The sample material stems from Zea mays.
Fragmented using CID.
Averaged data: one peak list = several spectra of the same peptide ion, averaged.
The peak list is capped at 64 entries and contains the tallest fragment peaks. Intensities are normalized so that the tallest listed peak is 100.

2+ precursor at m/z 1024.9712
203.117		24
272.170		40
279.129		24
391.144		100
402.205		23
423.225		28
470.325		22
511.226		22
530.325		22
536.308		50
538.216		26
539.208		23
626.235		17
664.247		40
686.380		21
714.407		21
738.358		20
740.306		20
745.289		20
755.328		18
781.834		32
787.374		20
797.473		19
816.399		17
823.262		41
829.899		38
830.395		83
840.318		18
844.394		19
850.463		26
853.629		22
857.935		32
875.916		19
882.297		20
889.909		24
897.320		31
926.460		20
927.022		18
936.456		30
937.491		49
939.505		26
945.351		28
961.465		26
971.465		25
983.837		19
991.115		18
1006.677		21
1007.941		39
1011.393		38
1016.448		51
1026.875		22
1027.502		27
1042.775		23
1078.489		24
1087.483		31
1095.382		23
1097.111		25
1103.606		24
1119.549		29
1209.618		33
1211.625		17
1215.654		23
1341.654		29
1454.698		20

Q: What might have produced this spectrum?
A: C[Carbamidomethyl]MVFGNMGNTSGTGVLFTR, secure

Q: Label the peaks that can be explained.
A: 391.144: b3, 423.225: y3, 536.308: y4, 538.216: b4, 823.262: b7-NH3, 829.899: y16++, 840.318: b7, 850.463: y8, 897.320: b8, 936.456: y18-NH3++, 937.491: y9, 1011.393: b9, 1016.448: p-NH3++, 1095.382: b10-NH3, 1209.618: y12, 1454.698: y14

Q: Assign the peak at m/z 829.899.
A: What appears at m/z 829.899 is y16++, namely the last 16 residues (FGNMGNTSGTGVLFTR), charge 2+.

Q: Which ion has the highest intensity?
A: Identity of m/z 391.144: b3 - the first 3 residues (CMV), charge 1+.

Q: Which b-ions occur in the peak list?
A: b3, b4, b7, b8 and b9.

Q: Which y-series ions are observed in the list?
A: y3, y4, y8, y9, y12, y14 and y16.